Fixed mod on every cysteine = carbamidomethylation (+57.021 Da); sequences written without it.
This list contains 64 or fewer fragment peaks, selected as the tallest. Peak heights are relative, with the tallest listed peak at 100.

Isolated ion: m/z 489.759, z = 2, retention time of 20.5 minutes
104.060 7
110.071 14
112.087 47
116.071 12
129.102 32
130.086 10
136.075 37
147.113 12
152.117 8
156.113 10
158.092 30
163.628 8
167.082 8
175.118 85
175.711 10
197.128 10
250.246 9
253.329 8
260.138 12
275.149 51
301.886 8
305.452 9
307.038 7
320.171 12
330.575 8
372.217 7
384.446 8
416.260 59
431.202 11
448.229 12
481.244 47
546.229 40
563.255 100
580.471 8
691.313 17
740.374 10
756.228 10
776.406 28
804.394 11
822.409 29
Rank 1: RYQDQIR
Assignment confidence: 0.99
Mods: none
Elemental formula: C41H67N15O13
Calculated mass: 977.5043 Da
Intensity explained: 66%
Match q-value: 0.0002
Precursor neutral mass: 977.503 Da
Fragment matches:
563.255 → b4
175.118 → y1
416.260 → y3
112.087 → R-NH3 immonium
481.244 → precursor-NH3++
546.229 → b4-NH3
136.075 → Y immonium
158.092 → y1-NH3
822.409 → y6
776.406 → a6
691.313 → b5
448.229 → b3
320.171 → b2
431.202 → b3-NH3
804.394 → b6

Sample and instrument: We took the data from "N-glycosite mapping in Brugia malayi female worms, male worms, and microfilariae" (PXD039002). Source species: Brugia malayi. The proteins underwent trypsin digestion. Recorded with HCD fragmentation (instrument: Q Exactive).